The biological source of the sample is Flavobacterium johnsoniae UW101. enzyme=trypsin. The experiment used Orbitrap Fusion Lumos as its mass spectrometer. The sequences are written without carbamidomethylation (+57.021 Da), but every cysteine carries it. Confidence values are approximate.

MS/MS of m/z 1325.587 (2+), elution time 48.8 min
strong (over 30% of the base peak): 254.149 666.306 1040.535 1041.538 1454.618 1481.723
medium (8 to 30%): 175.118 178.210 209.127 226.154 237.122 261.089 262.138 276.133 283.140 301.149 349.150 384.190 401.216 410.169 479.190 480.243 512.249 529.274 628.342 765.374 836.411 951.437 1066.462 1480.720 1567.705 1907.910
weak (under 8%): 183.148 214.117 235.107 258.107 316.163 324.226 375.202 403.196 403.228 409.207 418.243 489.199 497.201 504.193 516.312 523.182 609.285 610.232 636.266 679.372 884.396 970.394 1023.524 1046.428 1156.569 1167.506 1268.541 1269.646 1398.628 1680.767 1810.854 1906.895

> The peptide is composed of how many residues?
Number of residues: 24.

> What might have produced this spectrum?
* VNSFFDMEIIGETTDDAVGEAFDK [0.99]

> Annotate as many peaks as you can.
214.12 (b2); 258.11 (internal GEA); 262.14 (y2); 283.14 (b3-18); 301.15 (b3); 349.15 (internal NSF); 409.21 (y3); 410.17 (internal FFD); 480.24 (y4); 489.20 (internal DMEI); 497.20 (internal SFFD); 523.18 (internal FDME); 609.29 (y5); 666.31 (y6); 765.37 (y7); 836.41 (y8); 951.44 (y9); 970.39 (b8); 1066.46 (y10); 1167.51 (y11); 1454.62 (y14); 1567.71 (y15)

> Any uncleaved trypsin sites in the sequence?
Count: 0.

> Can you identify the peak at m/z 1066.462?
It is y10 at m/z 1066.462: the last 10 residues (DDAVGEAFDK), charge 1+.

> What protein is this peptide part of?
tRNA N6-adenosine threonylcarbamoyltransferase (tsaD, A5FB27), residues 151 to 174.